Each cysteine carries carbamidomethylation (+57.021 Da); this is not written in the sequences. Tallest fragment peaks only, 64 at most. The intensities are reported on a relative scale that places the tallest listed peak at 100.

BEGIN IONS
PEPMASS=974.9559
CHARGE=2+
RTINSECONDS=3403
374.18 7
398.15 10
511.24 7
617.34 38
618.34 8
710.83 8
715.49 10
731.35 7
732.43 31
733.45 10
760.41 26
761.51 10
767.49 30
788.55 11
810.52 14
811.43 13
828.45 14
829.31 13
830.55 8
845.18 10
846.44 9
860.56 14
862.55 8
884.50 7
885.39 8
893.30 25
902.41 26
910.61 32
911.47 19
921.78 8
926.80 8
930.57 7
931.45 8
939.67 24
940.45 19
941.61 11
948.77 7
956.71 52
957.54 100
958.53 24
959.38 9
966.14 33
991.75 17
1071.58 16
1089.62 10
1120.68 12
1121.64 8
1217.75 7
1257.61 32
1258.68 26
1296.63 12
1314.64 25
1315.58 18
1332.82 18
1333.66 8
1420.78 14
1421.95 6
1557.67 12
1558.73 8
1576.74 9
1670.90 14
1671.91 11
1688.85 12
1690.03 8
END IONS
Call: EGNDLYHEMKDSGVINK
Estimated confidence: 0.99
Modifications: none; Precursor mass error: -1.2 ppm; Matched intensity: 49%; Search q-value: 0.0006; Source protein: ATP synthase subunit beta (atpD, A0A7V9Z5L1); Neutral mass: 1947.897 Da; Order taken from the database: G2-D4, S12-V14, N16-K17
Peak labels: 374.18: y3+, 617.34: y6+, 732.43: y7+, 860.56: y8+, 991.75: y9+, 1120.68: y10+, 1257.61: y11+, 1420.78: y12+, 767.49: y13++, 910.61: y16++, 1089.62: b9+, 1217.75: b10+, 1332.82: b11+, 788.55: b14++, 1688.85: b15+, 845.18: b15++, 715.49: y7-NH3+, 398.15: b4-H2O+, 511.24: b5-H2O+, 1071.58: b9-H2O+, 1314.64: b11-H2O+, 1557.67: b14-H2O+, 1670.90: b15-H2O+, 930.57: a8+, 966.14: prec-H2O++, 618.34: y6+ M+1, 733.45: y7+ M+1, 1121.64: y10+ M+1, 1258.68: y11+ M+1, 1333.66: b11+ M+1, 1421.95: y12+ M+1, 1671.91: b15-H2O+ M+1, 1690.03: b15+ M+1

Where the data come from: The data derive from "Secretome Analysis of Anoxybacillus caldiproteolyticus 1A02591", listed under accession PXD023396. Sample source (organism): Thermaerobacillus caldiproteolyticus. Secreted proteases of a thermophilic deep-sea hydrothermal vent bacterium were surveyed to understand its role in organic nitrogen degradation. The strain was grown in casein medium and the culture supernatant proteome was analysed in a single run. Culture supernatant after 12 h at 55°C in casein medium; proteins precipitated with TCA/acetone, denatured in guanidine-HCl, reduced, alkylated, trypsin digested, ZipTip C18 desalted; LC-MS/MS on LTQ Orbitrap Elite. Experimental condition: strain: 1A02591; material: culture supernatant (secretome); medium: casein medium (0.3% casein, 0.2% yeast extract, artificial seawater, pH 7.5); time: 12 h growth at 55°C; extract: TCA/acetone precipitated proteins, trypsin digest; genome: JAEILW000000000. The proteins were cleaved with trypsin. Measured on LTQ Orbitrap Elite (CID). Expect fragment mass errors of up to 0.5 m/z.